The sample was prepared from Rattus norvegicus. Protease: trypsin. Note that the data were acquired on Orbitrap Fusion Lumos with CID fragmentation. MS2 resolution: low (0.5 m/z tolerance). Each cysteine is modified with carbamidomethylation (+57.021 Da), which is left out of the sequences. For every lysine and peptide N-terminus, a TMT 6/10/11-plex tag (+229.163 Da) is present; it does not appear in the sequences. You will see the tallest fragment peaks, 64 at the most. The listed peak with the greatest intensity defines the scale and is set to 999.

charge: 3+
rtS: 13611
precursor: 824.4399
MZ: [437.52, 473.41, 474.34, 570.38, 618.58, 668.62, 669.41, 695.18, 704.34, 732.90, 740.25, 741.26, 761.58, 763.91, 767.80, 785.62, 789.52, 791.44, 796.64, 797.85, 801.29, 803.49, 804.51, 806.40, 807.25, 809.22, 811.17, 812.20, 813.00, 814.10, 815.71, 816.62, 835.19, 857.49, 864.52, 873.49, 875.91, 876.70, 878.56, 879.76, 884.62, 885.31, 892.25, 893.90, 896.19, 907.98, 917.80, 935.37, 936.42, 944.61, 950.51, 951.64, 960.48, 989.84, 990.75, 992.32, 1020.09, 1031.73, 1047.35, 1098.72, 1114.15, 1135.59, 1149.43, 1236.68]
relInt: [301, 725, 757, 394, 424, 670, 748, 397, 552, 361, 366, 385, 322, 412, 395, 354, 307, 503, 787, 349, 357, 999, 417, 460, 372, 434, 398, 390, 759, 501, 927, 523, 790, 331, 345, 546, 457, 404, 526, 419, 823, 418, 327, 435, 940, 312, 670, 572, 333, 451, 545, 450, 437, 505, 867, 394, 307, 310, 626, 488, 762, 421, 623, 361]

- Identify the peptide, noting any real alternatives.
  #1 QLVVFGASGFTGQFVTEEVAR 0.99

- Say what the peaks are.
  474.34: y4 | 570.38: b3 | 704.34: y6 | 761.58: b13^2 | 803.49: y7 | 804.51: y7 iso1 | 835.19: b14^2 | 873.49: b6 | 884.62: b15^2 | 944.61: b7 | 950.51: y8 | 1031.73: b8 | 1135.59: y10 | 1149.43: b20^2 | 1236.68: y11

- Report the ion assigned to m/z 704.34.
  m/z 704.34 corresponds to y6, i.e. the last 6 residues (TEEVAR), charge 1+.

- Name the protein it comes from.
  Saccharopine dehydrogenase-like oxidoreductase (Sccpdh, Q6AY30), residues 9 to 29.

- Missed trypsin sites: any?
  It has none.

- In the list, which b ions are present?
  b3, b6, b7, b8, b13, b14, b15 and b20.